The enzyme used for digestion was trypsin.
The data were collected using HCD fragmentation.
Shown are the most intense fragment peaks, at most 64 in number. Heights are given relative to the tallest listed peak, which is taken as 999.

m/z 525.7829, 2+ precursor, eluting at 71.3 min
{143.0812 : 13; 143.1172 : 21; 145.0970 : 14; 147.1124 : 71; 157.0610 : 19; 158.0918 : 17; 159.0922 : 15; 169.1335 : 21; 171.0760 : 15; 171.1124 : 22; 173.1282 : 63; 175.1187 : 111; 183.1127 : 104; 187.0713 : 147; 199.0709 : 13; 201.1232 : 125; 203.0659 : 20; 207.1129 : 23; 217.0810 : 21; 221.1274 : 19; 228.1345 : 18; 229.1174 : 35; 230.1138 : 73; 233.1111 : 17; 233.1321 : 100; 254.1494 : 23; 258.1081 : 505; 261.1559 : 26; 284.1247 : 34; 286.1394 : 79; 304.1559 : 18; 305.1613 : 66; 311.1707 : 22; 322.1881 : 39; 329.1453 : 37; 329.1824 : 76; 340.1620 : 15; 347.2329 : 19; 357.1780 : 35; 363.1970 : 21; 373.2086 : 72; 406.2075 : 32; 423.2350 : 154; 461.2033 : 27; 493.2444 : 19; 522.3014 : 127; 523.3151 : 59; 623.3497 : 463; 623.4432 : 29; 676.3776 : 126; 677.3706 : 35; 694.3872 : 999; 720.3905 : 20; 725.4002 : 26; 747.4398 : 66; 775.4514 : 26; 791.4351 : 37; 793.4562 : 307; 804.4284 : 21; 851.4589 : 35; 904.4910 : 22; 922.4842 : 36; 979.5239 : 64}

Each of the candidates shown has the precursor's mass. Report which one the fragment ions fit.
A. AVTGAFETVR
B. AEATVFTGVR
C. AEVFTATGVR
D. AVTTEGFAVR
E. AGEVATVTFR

AGEVATVTFR, candidate E.

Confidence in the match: 99%
Marked peaks:
175.1187	y1
322.1881	y2
423.2350	y3
522.3014	y4
623.3497	y5
694.3872	y6
793.4562	y7
979.5239	y9
258.1081	b3
357.1780	b4
158.0918	y1-NH3
305.1613	y2-NH3
406.2075	y3-NH3
676.3776	y6-H2O
775.4514	y7-H2O
904.4910	y8-H2O
230.1138	a3
329.1824	a4
143.1172	int(VA-CO)
171.1124	int(VA)
173.1282	int(TV-CO)
183.1127	int(TV-H2O)
187.0713	int(GE)
201.1232	int(TV)
229.1174	int(EV)
286.1394	int(GEV)
373.2086	int(ATVT)